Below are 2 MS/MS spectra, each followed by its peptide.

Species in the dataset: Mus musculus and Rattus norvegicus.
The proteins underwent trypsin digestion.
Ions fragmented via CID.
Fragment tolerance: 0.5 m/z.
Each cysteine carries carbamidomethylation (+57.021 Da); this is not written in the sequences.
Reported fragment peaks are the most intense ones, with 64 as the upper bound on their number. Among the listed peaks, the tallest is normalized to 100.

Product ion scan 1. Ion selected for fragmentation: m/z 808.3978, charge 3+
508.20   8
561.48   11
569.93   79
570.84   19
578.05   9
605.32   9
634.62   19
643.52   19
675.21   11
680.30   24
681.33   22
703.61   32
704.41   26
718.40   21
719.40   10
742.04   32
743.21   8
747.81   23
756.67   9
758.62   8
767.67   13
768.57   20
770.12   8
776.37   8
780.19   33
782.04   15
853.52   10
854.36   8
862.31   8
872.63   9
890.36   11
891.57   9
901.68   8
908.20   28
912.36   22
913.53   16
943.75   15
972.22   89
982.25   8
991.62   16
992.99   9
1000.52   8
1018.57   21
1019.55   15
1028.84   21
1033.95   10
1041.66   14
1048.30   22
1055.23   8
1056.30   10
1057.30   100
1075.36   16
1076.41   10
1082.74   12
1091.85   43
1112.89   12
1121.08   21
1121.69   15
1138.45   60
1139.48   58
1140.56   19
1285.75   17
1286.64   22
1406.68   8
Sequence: KQNAYIATQGPLPETMGDFWR (confidence 0.99)
Formula: C109H163N29O32S; Monoisotopic mass: 2422.1740 Da; Error: -1.0 ppm
Marked peaks: {"569.93": "y9^2+", "1138.45": "y9", "703.61": "y12^2+", "680.30": "y5", "912.36": "y7", "1018.57": "b9", "718.40": "b6", "643.52": "b12^2+", "1285.75": "b12", "991.62": "y17^2+", "1019.55": "b9 isotope", "767.67": "y13^2+", "890.36": "b8", "719.40": "b6 isotope", "853.52": "y15^2+", "756.67": "b14^2+", "872.63": "b16^2+", "605.32": "b5", "508.20": "y3", "1000.52": "b9-H2O"}

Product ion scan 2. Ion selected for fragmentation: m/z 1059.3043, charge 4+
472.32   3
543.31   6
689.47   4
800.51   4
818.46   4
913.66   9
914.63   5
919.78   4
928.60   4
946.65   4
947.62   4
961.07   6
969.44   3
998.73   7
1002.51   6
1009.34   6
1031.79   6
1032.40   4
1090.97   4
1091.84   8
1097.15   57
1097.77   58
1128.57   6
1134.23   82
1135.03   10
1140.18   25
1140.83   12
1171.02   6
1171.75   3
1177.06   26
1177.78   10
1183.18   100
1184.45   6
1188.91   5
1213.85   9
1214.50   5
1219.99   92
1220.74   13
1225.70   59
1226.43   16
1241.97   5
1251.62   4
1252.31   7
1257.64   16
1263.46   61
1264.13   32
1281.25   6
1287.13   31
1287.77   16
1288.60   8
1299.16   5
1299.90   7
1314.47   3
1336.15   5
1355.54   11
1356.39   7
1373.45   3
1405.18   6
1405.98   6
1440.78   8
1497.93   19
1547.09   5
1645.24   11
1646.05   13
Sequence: ASAFALQEQPVVNAVIDDATKEVVYRDYIDISVAVATPR (confidence 0.99)
Formula: C189H301N49O61; Monoisotopic mass: 4233.1958 Da; Error: -1.8 ppm
Marked peaks: {"1263.46": "y34^3+", "1225.70": "y33^3+", "1097.77": "y19^2+", "1097.15": "y30^3+", "1287.13": "y35^3+", "1287.77": "y12-NH3", "1140.83": "b22-H2O^2+", "1645.24": "y30^2+", "1355.54": "y24^2+ or b13", "913.66": "y9", "1288.60": "y12-NH3 isotope", "914.63": "y9 isotope", "800.51": "y8", "818.46": "b8", "928.60": "b9-H2O", "946.65": "b9", "689.47": "b7"}